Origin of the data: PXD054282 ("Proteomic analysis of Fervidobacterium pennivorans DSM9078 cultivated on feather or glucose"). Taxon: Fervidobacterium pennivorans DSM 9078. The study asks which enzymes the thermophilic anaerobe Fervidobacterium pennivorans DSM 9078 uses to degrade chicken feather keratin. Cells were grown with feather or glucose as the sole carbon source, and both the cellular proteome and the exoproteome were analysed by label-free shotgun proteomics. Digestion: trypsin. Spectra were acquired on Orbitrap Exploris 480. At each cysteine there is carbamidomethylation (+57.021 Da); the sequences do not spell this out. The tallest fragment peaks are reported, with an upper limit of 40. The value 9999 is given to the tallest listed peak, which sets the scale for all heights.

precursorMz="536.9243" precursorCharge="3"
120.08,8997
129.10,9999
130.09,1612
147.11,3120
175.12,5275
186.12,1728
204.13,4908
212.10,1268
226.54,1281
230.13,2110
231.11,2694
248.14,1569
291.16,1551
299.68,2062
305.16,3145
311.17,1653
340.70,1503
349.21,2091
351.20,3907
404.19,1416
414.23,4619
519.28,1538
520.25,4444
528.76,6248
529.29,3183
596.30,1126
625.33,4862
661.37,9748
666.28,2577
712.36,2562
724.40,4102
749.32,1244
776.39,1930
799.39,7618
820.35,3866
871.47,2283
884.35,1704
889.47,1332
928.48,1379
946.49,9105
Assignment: HKFNVVAM(+15.99)FDNDR, probability 0.90
Mass error: -0.2 ppm; Intensity explained: 21%; Cleavages seen: 4 of 12; Source protein: Redox-sensing transcriptional repressor Rex (rex, H9UBS4); Stretches of unproven order: H1-V6, A7-M8, F9-D10, N11-D12
Fragment assignments: 120.08 is Imm-F, 175.12 is y1, 305.16 is b5-NH3 2+, 404.19 is y3, 666.28 is y5, 749.32 is y6-CH4SO, 820.35 is y7-CH4SO, 884.35 is y7
Probable second peptide in the scan: KGLDPNVFGK, charge 2, m/z 537.80; its peaks: 147.11 is y1, 186.12 is b2, 204.13 is y2, 351.20 is y3, 414.23 is b4, 625.33 is b6, 661.37 is y6, 724.40 is b7, 776.39 is y7, 871.47 is b8, 889.47 is y8, 928.48 is b9, 946.49 is y9